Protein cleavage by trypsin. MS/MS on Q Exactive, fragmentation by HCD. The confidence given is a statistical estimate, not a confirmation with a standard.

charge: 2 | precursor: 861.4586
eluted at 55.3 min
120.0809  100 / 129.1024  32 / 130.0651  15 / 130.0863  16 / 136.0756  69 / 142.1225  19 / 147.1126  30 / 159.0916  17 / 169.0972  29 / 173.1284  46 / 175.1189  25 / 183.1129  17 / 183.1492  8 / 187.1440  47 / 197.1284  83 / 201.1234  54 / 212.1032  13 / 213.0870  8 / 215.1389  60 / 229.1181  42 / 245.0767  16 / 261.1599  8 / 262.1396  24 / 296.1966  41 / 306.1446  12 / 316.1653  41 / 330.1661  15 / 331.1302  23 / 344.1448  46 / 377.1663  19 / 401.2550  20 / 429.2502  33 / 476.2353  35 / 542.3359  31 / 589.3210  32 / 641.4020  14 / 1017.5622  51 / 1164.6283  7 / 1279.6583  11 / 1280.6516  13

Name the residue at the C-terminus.
K, that is, lysine.

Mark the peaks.
147.1126 = y1 | 262.1396 = y2 | 377.1663 = y3 | 476.2353 = y4 | 589.3210 = y5 | 1017.5622 = y9 | 1164.6283 = y10 | 1279.6583 = y11 | 215.1389 = b2 | 129.1024 = y1-H2O | 130.0863 = y1-NH3 | 197.1284 = b2-H2O | 296.1966 = b3-H2O | 187.1440 = a2 | 169.0972 = internal PA | 173.1284 = internal TV-CO | 183.1129 = internal TV-H2O | 201.1234 = internal TV | 229.1181 = internal VE | 245.0767 = internal ED | 261.1599 = internal FI | 316.1653 = internal FPA | 330.1661 = internal TVE | 344.1448 = internal VED | 429.2502 = internal PAFI | 542.3359 = internal PAFIL | 641.4020 = internal PAFILV | 120.0809 = imm. F | 1280.6516 = y11 iso1

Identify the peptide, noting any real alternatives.
ITVEDFPAFILVDDK
Reliability: 0.99

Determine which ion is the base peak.
That peak, m/z 120.0809, is imm. F: the immonium ion of phenylalanine.

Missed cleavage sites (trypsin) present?
No site was missed.